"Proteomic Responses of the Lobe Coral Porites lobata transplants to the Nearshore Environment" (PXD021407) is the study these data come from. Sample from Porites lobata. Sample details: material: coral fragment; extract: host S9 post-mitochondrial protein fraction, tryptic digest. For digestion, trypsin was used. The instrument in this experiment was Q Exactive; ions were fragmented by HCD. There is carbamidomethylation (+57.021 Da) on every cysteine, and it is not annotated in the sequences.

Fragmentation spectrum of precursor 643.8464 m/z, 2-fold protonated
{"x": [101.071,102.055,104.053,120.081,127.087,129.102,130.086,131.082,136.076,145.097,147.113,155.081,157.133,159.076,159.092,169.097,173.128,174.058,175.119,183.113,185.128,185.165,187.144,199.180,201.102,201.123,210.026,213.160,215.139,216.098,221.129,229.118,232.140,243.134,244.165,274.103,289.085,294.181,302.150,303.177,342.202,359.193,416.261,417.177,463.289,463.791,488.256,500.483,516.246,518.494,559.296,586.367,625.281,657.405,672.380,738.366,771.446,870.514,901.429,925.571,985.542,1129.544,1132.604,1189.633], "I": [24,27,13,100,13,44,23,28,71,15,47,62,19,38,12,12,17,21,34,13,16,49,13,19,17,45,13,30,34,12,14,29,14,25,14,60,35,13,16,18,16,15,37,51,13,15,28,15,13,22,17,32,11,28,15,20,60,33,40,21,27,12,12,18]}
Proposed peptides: {"PGFDVNAGLLAGR": "almost certain"}
Modified residues: none
Calculated mass: 1285.6779 Da
Backbone bonds with an ion: 11 of 12
Protein: Myotrophin (PLOB_00001902, A0ABN8Q7F4)
Residues: 24-36
Neutral mass: 1285.678 Da
Residues the ladder does not order: G8-L9
Matched peaks: imm. F at 120.081 | a2+ at 127.087 | b2+ at 155.081 | y1+ at 175.119 | y2+ at 232.140 | b3+ at 302.150 | y3+ at 303.177 | y4+ at 416.261 | b4+ at 417.177 | b5+ at 516.246 | y6+ at 586.367 | y7+ at 657.405 | y8+ at 771.446 | y9+ at 870.514 | y10+ at 985.542 | y11+ at 1132.604 | y12+ at 1189.633